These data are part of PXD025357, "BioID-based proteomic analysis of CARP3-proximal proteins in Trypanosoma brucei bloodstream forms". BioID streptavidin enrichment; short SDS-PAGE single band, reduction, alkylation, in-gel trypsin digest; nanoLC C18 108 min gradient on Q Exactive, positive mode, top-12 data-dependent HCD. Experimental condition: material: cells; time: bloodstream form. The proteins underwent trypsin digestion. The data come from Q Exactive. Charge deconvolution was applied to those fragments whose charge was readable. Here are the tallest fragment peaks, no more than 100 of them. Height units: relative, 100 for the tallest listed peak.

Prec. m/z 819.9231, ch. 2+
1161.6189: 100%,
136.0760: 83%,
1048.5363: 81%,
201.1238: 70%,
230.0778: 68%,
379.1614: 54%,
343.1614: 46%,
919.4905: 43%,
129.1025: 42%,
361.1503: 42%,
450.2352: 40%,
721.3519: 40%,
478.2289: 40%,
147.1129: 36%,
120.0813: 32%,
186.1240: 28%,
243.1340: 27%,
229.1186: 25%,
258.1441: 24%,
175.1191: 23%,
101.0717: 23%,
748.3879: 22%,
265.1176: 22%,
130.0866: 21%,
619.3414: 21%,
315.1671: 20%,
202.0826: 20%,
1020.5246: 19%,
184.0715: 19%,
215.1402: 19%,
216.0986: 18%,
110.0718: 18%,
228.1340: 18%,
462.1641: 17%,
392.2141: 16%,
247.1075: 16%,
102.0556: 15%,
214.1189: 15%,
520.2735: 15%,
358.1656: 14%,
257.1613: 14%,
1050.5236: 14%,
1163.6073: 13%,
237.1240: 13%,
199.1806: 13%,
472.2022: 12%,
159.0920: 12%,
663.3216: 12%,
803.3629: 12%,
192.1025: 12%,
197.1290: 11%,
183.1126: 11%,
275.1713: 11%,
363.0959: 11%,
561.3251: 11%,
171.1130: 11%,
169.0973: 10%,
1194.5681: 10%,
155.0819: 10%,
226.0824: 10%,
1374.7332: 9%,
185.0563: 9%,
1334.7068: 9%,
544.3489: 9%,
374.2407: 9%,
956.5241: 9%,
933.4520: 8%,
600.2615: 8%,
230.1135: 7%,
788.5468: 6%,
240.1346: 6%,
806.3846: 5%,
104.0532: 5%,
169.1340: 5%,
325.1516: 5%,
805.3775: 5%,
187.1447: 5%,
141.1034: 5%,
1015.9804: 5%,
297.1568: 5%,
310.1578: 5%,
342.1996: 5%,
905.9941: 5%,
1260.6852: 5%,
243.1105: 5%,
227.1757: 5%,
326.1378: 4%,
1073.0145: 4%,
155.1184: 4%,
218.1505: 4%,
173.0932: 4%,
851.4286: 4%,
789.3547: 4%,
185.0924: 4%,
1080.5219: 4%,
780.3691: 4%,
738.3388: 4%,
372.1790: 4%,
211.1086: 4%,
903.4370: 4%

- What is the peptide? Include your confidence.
  YTNVIEVVC[Carbamidomethyl]SDVLK - 99%

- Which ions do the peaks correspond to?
  y1 +K: 147.11
y5: 561.33
y6 +C[Carbamidomethyl]: 721.35
y8 +VV: 919.49
y9 +E: 1048.54
y10 +I: 1161.62
y11 +V: 1260.69
y12 +N: 1374.73
b2 +YT: 265.12
b3 +N: 379.16
b4 +V: 478.23
y1-H2O: 129.10
y1-NH3: 130.09
b2-H2O: 247.11
b3-H2O: 361.15
a2: 237.12
a4: 450.24
internal TNV-H2O: 297.16
internal TNV: 315.17
internal VIE: 342.20
internal C[Carbamidomethyl]SD: 363.10
internal VC[Carbamidomethyl]SD: 462.16
Imm-E: 102.06
Imm-Y: 136.08

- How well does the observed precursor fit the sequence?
  A theoretical m/z of 819.9240 puts the error at -1.1 ppm.

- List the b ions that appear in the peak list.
  b2, b3 and b4.